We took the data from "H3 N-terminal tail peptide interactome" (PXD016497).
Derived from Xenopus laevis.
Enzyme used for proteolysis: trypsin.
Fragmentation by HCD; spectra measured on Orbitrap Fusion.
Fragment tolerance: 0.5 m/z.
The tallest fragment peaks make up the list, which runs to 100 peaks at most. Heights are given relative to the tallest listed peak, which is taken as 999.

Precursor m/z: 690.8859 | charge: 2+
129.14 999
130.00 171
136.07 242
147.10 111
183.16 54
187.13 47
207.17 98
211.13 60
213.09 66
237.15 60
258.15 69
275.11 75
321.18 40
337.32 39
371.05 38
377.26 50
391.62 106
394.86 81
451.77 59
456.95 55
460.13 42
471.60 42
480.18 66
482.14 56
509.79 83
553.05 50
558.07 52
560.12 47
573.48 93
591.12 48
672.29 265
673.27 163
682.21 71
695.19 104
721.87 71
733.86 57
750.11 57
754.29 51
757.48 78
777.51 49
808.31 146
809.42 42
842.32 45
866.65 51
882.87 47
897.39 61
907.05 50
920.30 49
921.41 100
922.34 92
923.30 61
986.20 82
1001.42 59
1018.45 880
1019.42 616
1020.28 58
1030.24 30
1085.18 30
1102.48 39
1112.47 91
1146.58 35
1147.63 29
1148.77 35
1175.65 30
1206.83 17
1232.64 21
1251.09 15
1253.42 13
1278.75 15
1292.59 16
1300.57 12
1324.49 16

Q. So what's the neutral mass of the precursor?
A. From (m/z − 1.00728) × 2 we get 1379.757 Da.

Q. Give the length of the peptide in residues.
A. 12 residues in total.

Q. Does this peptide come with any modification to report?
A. No, nothing to report.

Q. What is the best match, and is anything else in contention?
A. {"AYKPLIAAQYSR": 0.99}

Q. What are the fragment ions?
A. Y immonium 136.07 | b4 460.13 | y9^2 509.79 | y4 553.05 | y6 695.19 | b7 757.48 | y7 808.31 | y7 isotope 809.42 | y8 921.41 | y9-NH3 1001.42 | y9 1018.45 | y9 isotope 1019.42 | b10-NH3 1102.48 | y10 1146.58 | y10 isotope 1147.63 | y11-NH3 1292.59

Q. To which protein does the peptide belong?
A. Elongation factor 1-gamma-B (eef1g-b, Q91375), residues 15 to 26; number of other genes with the same peptide: 3.

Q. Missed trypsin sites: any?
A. None present.